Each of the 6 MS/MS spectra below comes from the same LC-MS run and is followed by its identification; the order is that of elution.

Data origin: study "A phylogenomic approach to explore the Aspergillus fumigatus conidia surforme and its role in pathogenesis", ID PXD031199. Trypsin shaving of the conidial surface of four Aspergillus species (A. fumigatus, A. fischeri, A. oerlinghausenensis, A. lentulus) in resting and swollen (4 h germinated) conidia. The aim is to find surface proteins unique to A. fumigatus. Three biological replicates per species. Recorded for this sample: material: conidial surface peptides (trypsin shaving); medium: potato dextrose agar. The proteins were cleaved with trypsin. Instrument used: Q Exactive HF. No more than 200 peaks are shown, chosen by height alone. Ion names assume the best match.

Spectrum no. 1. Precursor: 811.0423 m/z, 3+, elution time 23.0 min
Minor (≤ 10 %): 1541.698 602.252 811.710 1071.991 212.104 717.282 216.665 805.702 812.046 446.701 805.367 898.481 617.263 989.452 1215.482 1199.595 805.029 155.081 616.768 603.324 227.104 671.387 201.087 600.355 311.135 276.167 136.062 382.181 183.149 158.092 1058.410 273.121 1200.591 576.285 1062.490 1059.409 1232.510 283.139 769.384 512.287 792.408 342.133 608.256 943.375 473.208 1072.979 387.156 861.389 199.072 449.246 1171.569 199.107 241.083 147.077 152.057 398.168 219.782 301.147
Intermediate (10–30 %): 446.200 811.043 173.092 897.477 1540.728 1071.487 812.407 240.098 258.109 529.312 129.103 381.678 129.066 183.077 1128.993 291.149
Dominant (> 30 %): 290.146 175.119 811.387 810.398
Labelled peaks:
129.066  int(AG)
158.092  y1-NH3+
173.092  a2+
175.119  y1+
183.077  b2-H2O+
199.107  int(PE-CO)
201.087  b2+
227.104  int(PE)
240.098  b3-H2O+
258.109  b3+
273.121  y2-NH3+
290.146  y2+
291.149  y2+ M+1
311.135  b4-H2O+
381.678  y7++
382.181  y7++ M+1
398.168  b5-H2O+
446.200  y8++
446.701  y8++ M+1
616.768  y11++
805.029  prec-H2O+++
805.367  prec-H2O+++ M+1
805.702  prec-H2O+++ M+2
811.043  prec+++
989.452  b10+
1062.490  b21-H2O++
1071.487  b21++
1071.991  b21++ M+1
1128.993  b22++
1199.595  b12+
1200.591  b12+ M+1
1215.482  y11-NH3+
1232.510  y11+
1540.728  b15+
Top hit: EAGASSSDRKPIPEDEGGSRDDR
Estimated confidence: probable, 90%
Modified residues: none
Monoisotopic mass: 2430.1007 Da
Backbone bonds with an ion: 8 of 22
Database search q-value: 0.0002
Neutral mass: 2430.105 Da

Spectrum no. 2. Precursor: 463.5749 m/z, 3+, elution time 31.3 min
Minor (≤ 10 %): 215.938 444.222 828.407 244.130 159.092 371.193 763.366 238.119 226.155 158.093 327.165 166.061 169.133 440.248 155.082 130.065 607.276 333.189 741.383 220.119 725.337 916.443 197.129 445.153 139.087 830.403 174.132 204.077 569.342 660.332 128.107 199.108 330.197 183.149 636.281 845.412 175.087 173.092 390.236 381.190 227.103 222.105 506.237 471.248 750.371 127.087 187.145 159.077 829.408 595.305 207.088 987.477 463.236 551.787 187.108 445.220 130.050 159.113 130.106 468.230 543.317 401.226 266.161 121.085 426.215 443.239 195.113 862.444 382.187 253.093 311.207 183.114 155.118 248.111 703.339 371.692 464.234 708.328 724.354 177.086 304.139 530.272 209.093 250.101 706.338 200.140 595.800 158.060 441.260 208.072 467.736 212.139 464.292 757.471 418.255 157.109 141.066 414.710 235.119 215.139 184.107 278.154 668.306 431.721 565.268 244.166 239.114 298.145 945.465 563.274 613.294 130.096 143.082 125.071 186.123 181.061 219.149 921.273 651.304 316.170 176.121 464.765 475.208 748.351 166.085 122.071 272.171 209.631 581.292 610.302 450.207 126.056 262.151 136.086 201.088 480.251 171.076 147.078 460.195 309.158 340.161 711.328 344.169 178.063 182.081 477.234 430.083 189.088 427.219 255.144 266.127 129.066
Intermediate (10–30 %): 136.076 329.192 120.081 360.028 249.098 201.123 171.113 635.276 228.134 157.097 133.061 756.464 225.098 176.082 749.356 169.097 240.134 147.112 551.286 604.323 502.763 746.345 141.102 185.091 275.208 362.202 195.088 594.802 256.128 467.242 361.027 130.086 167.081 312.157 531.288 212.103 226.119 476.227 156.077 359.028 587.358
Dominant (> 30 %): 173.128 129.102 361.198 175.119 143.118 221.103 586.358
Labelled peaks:
157.109  y1-H2O+
158.093  y1-NH3+
173.128  a2+
174.132  a2+ M+1
175.119  y1+
176.121  y1+ M+1
183.114  b2-H2O+
201.123  b2+
209.631  y3++
382.187  y6++
401.226  y3-NH3+
418.255  y3+
431.721  y7++
467.242  y8++
502.763  y9++
530.272  y4-NH3+
551.286  y10++
551.787  y10++ M+1
594.802  y11++
595.305  y11++ M+1
746.345  y6-NH3+
763.366  y6+
845.412  y7-NH3+
862.444  y7+
916.443  y8-NH3+
987.477  y9-NH3+
Top hit: SLSPAAVSEESRR
Estimated confidence: secure, 99%
Modified residues: none
Monoisotopic mass: 1387.7056 Da
Backbone bonds with an ion: 8 of 12
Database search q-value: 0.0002
Neutral mass: 1387.703 Da

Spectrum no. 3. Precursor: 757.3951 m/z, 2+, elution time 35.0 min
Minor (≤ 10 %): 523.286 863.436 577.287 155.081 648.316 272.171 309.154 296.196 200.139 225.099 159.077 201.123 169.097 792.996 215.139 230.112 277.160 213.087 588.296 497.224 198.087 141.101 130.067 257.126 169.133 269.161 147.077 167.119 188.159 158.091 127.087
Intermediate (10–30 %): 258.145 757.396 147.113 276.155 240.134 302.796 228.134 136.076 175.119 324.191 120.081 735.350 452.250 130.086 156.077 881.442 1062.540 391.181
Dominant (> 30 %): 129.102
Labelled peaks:
129.102  y1-H2O+
130.086  y1-NH3+
147.113  y1+
258.145  y2-H2O+
276.155  y2+
277.160  y2+ M+1
296.196  a3+
324.191  b3+
391.181  y3+
452.250  b4+
523.286  b5+
577.287  y5+
648.316  y6+
735.350  y7+
757.396  prec++
1062.540  y10+
Top hit: [-17.0265]-QLVQAQKSASVDEK
Estimated confidence: secure, 99%
Modified residues: cyclisation to pyroglutamate on the N-terminus
Monoisotopic mass: 1512.7784 Da
Backbone bonds with an ion: 9 of 13
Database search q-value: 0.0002
Neutral mass: 1512.776 Da

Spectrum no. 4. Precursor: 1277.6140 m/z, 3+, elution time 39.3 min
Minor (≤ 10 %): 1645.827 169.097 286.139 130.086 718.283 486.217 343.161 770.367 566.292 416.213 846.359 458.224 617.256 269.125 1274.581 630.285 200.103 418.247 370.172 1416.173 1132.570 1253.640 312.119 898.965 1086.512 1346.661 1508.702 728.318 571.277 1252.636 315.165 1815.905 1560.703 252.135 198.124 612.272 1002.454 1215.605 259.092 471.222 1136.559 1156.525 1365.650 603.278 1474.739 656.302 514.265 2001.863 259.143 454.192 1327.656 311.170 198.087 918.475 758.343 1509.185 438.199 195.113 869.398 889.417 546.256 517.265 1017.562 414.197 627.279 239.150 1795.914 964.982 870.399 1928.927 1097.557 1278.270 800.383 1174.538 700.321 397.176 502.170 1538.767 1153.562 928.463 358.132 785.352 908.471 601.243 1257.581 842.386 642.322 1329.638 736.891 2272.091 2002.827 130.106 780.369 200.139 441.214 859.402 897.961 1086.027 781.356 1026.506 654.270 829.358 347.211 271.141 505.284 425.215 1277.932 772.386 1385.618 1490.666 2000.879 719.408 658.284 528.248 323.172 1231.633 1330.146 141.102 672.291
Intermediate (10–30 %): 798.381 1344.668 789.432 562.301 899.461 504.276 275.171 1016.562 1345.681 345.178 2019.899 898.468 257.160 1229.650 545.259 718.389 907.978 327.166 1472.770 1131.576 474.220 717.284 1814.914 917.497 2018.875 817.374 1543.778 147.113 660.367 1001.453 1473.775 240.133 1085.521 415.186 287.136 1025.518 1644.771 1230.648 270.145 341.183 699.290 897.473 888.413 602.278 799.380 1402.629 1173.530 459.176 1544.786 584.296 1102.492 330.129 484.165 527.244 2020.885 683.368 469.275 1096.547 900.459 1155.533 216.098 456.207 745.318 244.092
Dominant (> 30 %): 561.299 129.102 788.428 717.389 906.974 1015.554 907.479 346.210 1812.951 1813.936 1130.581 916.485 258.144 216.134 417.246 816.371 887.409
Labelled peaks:
129.102  y1-H2O+
130.086  y1-NH3+
130.106  y1-H2O+ M+1
141.102  int(PA-CO)
147.113  y1+
169.097  int(PA)
198.087  int(NT-H2O)
198.124  b2-H2O+
200.103  int(QA)
200.139  int(AK)
216.098  int(NT)
216.134  b2+
244.092  int(QD)
252.135  int(PAT-H2O)
257.160  y2-H2O+
258.144  y2-NH3+
259.092  int(EE)
269.125  int(ANT-H2O)
270.145  int(PAT)
271.141  int(AAQ)
275.171  y2+
286.139  int(DVA)
287.136  int(ANT)
312.119  int(EEA-H2O)
315.165  int(AKD)
327.166  b3-H2O+
330.129  int(EEA)
341.183  int(PATA)
343.161  int(DVQ)
345.178  b3+
346.210  y3+
347.211  y3+ M+1
414.197  int(DVQA)
416.213  int(TAKD)
417.246  y4+
418.247  y4+ M+1
456.207  b4-H2O+
458.224  int(KEEA)
469.275  int(PATAK)
474.220  b4+
504.276  y5+
505.284  y5+ M+1
517.265  a5+
527.244  b5-H2O+
528.248  b5-H2O+ M+1
545.259  b5+
561.299  y6+
562.301  y6+ M+1
602.278  b6+
603.278  b6+ M+1
660.367  y7+
699.290  b7-H2O+
717.389  y8+
718.389  y8+ M+1
736.891  y15++
788.428  y9+
789.432  y9+ M+1
816.371  b8+
817.374  b8+ M+1
869.398  b9-H2O+
870.399  b9-H2O+ M+1
887.409  b9+
888.413  b9+ M+1
889.417  b9+ M+2
897.961  y19-H2O++
898.468  y10-H2O+
899.461  y10-NH3+
900.459  y10-NH3+ M+1
906.974  y19++
907.479  y19++ M+1
907.978  y19++ M+2
916.485  y10+
1001.453  b10+
1002.454  b10+ M+1
1015.554  y11+
1016.562  y11+ M+1
1017.562  y11+ M+2
1102.492  b11+
1130.581  y12+
1131.576  y12+ M+1
1132.570  y12+ M+2
1155.533  b12-H2O+
1173.530  b12+
1174.538  b12+ M+1
1229.650  y13+
1230.648  y13+ M+1
1274.581  b13+
1327.656  y14-NH3+
1329.638  y28++
1330.146  y28++ M+1
1344.668  y14+
1345.681  y14+ M+1
1385.618  b14-NH3+
1402.629  b14+
1472.770  y15+
1473.775  y15+ M+1
1560.703  b16+
1795.914  y19-NH3+
1812.951  y19+
2000.879  b21-H2O+
2018.875  b21+
Top hit: SKEEAGDVANTATQSATGGQDPATAKDVDVQAGVGSAAQK
Estimated confidence: secure, 99%
Modified residues: none
Monoisotopic mass: 3829.8202 Da
Backbone bonds with an ion: 29 of 39
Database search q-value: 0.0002
Neutral mass: 3829.820 Da

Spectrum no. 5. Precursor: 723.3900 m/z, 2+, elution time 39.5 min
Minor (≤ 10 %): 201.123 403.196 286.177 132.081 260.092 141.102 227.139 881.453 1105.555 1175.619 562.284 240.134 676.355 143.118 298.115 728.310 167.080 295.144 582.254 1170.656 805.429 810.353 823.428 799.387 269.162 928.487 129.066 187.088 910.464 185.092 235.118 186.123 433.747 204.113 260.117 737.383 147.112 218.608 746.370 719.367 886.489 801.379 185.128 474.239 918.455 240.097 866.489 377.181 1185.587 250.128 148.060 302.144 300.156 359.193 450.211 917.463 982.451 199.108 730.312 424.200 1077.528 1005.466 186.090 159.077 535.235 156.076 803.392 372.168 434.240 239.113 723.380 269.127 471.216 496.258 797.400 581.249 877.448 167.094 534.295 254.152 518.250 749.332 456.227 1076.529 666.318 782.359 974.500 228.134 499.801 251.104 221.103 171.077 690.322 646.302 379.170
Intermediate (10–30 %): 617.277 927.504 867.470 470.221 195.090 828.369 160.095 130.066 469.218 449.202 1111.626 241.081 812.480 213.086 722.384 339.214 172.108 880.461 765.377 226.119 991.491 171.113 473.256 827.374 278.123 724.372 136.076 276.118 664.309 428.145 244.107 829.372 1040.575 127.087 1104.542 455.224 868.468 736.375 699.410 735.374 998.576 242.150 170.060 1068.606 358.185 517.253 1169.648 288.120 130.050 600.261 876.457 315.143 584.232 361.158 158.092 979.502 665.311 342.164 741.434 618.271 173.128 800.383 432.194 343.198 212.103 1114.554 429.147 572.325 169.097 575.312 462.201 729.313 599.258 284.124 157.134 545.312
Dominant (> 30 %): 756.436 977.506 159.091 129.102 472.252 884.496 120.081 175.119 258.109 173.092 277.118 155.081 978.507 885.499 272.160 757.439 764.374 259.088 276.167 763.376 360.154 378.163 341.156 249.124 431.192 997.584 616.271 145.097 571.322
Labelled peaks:
120.081  imm F
158.092  y1-NH3+
175.119  y1+
249.124  a2+
250.128  a2+ M+1
277.118  b2+
278.123  b2+ M+1
286.177  int(TAI)
360.154  b3-H2O+
361.158  b3-H2O+ M+1
378.163  b3+
379.170  b3+ M+1
431.192  b4-H2O+
432.194  b4-H2O+ M+1
433.747  y8-H2O++
434.240  y8-NH3++
449.202  b4+
455.224  y4-NH3+
456.227  y4-NH3+ M+1
472.252  y4+
473.256  y4+ M+1
534.295  a5+
562.284  b5+
571.322  y5+
572.325  y5+ M+1
699.410  y6+
756.436  y7+
757.439  y7+ M+1
866.489  y8-H2O+
867.470  y8-NH3+
868.468  y8-NH3+ M+1
884.496  y8+
885.499  y8+ M+1
997.584  y9+
1068.606  y10+
1169.648  y11+
1170.656  y11+ M+1
Top hit: FETAIQGKVPAER
Estimated confidence: secure, 99%
Modified residues: none
Monoisotopic mass: 1444.7674 Da
Backbone bonds with an ion: 9 of 12
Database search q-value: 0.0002
Neutral mass: 1444.765 Da

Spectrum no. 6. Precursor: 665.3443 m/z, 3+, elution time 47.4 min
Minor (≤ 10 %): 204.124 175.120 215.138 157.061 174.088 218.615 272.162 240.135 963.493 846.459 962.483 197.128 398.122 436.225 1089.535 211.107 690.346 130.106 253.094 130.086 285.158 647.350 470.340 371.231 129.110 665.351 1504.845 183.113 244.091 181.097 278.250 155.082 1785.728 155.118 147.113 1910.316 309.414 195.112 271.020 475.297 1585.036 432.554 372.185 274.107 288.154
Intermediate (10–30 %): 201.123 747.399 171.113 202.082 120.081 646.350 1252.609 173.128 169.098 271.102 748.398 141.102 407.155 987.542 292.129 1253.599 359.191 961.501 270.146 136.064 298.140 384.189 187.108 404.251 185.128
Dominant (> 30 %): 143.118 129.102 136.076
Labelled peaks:
129.102  y1-H2O+
130.086  y1-NH3+
130.106  y1-H2O+ M+1
136.076  imm Y
143.118  a2+
147.113  y1+
171.113  b2+
270.146  int(SSI-H2O)
272.162  int(SIA)
285.158  b3+
288.154  int(SSI)
359.191  int(SSIA)
371.231  int(SIAV)
372.185  b4+
404.251  y3+
407.155  int(YQD)
475.297  y4+
646.350  y6+
647.350  y6+ M+1
747.399  y7+
748.398  y7+ M+1
846.459  y8+
961.501  y9+
1089.535  y10+
1252.609  y11+
Top hit: GINSSIAVYQDVTGNAKEK
Estimated confidence: secure, 99%
Modified residues: none
Monoisotopic mass: 1993.0116 Da
Backbone bonds with an ion: 12 of 18
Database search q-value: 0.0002
Neutral mass: 1993.011 Da